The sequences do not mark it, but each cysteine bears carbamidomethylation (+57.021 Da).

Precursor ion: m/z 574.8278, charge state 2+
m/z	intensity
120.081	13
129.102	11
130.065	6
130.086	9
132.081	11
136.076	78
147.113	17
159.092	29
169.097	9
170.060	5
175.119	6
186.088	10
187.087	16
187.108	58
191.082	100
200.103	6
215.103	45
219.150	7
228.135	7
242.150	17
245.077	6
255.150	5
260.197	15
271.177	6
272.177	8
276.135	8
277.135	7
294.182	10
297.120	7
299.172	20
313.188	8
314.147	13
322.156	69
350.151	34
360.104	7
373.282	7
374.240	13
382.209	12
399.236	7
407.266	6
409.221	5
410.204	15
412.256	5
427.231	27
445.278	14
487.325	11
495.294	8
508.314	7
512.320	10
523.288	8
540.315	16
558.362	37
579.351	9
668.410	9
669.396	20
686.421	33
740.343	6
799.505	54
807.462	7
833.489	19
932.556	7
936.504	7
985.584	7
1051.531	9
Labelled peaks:
  147.113 y1 +K
  260.197 y2 +L
  373.282 y3 +I
  487.325 y4 +N
  558.362 y5 +A
  686.421 y6 +Q
  799.505 y7 +L
  985.584 y8 +W
  350.151 b2 +YW
  129.102 y1-H2O
  130.086 y1-NH3
  669.396 y6-NH3
  322.156 a2
  299.172 internal-ANI
  313.188 internal-LQA
  314.147 internal-QAN
  412.256 internal-ANIL
  427.231 internal-LQAN
  136.076 imm Y
  159.092 imm W
Interpretation: YWLQANILK [99%]
Modifications: none
Chemical formula: C56H85N13O13
Monoisotopic mass: 1147.6390 Da
Share of listed intensity explained: 47%
From protein: Complement resistance protein TraT (HMPREF0397_0203, D5RAG8)
Protein positions: 93-101
Species: Fusobacterium nucleatum
Residues whose order the peaks leave open: none
Further peaks fit a co-eluting peptide: VDEDIATLFK/2 at m/z 575.80, with b2 215.103, y2 294.182, y3 407.266, y4 508.314, y5 579.351, y7 807.462, y8 936.504, y9 1051.531

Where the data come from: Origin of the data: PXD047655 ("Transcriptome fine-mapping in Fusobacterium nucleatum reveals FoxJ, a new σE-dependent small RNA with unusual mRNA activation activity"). Sample origin: Fusobacterium nucleatum subsp. nucleatum ATCC 23726. Sample conditions: strain: ATCC 23726; material: cells; genome: NZ_CP028109.1. Proteins were proteolysed with trypsin. The instrument in this experiment was Orbitrap Fusion; ions were fragmented by HCD.